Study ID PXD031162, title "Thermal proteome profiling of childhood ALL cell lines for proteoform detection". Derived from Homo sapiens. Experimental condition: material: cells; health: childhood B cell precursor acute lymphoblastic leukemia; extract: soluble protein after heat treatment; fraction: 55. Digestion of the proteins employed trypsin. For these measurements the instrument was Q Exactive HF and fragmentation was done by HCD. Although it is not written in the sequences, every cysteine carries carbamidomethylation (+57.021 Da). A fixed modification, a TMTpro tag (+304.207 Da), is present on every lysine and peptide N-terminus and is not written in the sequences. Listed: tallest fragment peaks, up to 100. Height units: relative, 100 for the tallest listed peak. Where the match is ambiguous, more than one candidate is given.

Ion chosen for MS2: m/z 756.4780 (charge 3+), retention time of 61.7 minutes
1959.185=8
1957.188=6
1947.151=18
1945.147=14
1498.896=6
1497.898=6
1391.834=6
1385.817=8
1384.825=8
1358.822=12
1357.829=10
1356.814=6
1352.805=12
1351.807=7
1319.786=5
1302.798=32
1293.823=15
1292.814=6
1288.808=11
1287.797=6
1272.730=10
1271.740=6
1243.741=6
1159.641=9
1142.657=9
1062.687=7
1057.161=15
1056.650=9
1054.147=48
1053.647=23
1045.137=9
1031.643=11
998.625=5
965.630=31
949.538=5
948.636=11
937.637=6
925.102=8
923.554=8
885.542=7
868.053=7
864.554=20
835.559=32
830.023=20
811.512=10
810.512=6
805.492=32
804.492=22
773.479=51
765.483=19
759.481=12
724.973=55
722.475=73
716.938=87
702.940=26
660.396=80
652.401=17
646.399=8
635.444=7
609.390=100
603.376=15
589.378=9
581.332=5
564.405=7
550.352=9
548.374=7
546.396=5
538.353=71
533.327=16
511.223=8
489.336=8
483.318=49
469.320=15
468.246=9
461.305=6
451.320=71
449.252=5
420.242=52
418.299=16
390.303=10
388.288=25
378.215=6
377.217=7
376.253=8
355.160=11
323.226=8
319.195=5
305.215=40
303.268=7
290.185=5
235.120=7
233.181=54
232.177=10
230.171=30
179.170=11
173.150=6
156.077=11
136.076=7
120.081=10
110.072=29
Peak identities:
451.32,y1
538.35,y2
609.39,y3
722.48,y4
835.56,y5
948.64,y6
1302.80,y9
868.05,y10 2+
420.24,b1
533.33,b2
965.63,b3
483.32,b3 2+
1062.69,b4
603.38,b5 2+
1319.79,b6
660.40,b6 2+
716.94,b7 2+
773.48,b8 2+
830.02,b9 2+
937.64,a3
355.16,int. PE(me)N
468.25,int. PE(me)NL
546.40,int. LK
581.33,int. PE(me)NLL
305.22,whole tag
Proposed sequence: DLKPE(me)NLLLASK, 65%
Measured neutral mass: 2266.412 Da